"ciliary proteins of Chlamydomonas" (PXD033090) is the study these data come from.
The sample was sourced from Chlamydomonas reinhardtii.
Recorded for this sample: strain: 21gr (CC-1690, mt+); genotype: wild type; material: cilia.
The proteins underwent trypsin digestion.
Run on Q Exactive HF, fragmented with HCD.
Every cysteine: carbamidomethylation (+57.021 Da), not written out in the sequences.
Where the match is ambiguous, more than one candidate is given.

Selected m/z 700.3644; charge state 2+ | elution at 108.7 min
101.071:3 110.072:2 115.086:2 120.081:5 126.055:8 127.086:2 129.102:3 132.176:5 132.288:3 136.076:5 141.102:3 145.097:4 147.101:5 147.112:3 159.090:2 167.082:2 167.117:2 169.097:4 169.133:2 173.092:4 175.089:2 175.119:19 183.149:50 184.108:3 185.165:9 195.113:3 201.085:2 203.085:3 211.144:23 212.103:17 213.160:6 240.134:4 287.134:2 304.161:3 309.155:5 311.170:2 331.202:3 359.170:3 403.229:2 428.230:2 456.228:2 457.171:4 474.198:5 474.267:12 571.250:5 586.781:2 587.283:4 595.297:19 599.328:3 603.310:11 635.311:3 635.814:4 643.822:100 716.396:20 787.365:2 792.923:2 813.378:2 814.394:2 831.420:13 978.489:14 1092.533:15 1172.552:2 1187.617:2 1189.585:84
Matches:
- LPPNFDIEAVER (confidence 99%)
Elemental formula: C63H98N16O20
Theoretical neutral mass: 1398.7143 Da
Precursor mass error: -0.1 ppm
Matched intensity: 82%
Bond coverage: 11 of 11
Measured neutral mass: 1398.714 Da
Ions assigned:
175.119	y1
304.161	y2
403.229	y3
474.267	y4
603.310	y5
716.396	y6
831.420	y7
978.489	y8
1092.533	y9
1189.585	y10
595.297	y10^2
643.822	y11^2
211.144	b2
287.134	y2-17
814.394	y7-17
1172.552	y10-17
586.781	y10-17^2
635.311	y11-17^2
183.149	a2
167.117	internal-PP-28
173.092	internal-EA-28
184.108	internal-PN-28
195.113	internal-PP
201.085	internal-EA
212.103	internal-PN
309.155	internal-PPN
359.170	internal-PNF
456.228	internal-PPNF
474.198	internal-PNFD
571.250	internal-PPNFD
587.283	internal-PNFDI
120.081	immonium F
635.814	y11-17^2+i